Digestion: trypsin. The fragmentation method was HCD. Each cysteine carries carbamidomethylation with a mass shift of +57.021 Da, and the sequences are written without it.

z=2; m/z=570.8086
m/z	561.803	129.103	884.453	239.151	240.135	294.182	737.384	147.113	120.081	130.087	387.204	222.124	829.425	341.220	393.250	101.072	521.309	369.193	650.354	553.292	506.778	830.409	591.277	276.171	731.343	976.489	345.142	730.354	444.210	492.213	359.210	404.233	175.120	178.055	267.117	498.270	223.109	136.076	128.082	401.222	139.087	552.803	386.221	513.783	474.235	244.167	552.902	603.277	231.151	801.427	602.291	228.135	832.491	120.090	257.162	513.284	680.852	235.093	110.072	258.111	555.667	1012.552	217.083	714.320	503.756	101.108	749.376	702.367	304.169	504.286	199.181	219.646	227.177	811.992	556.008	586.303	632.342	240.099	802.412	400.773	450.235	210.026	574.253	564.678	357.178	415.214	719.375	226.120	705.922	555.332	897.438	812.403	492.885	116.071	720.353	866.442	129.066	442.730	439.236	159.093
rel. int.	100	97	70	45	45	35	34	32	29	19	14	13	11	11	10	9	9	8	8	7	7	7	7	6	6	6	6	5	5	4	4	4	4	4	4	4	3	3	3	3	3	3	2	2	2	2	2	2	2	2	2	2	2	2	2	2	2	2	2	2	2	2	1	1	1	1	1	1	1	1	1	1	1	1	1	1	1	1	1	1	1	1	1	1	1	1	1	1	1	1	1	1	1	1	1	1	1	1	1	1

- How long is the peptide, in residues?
  It has 9 residues.

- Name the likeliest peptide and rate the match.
  QKFSEQVFK - 99%

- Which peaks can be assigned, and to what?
  101.072 a_1
101.108 imm(K)
120.081 imm(F)
129.103 y_1-18
130.087 y_1-17
147.113 y_1
217.083 SE internal
228.135 QV internal
239.151 b_2-18
240.099 EQ-18 internal
240.135 b_2-17
257.162 b_2
258.111 EQ internal
276.171 y_2-18
294.182 y_2
345.142 SEQ internal
357.178 EQV internal
369.193 y_6(2+)
386.221 b_3-18
387.204 b_3-17
393.250 y_3
404.233 b_3
415.214 b_7-18(2+)
442.730 y_7(2+)
444.210 SEQV internal
474.235 b_4-17
492.213 FSEQ internal
498.270 y_8-17(2+)
504.286 y_4-17
506.778 y_8(2+)
521.309 y_4
561.803 parent-18(2+)
602.291 b_5-18
603.277 b_5-17
632.342 y_5-18
650.354 y_5
719.375 y_6-18
720.353 y_6-17
730.354 b_6-18
731.343 b_6-17
737.384 y_6
829.425 b_7-18
830.409 b_7-17
866.442 y_7-18
884.453 y_7
976.489 b_8-18
1012.552 y_8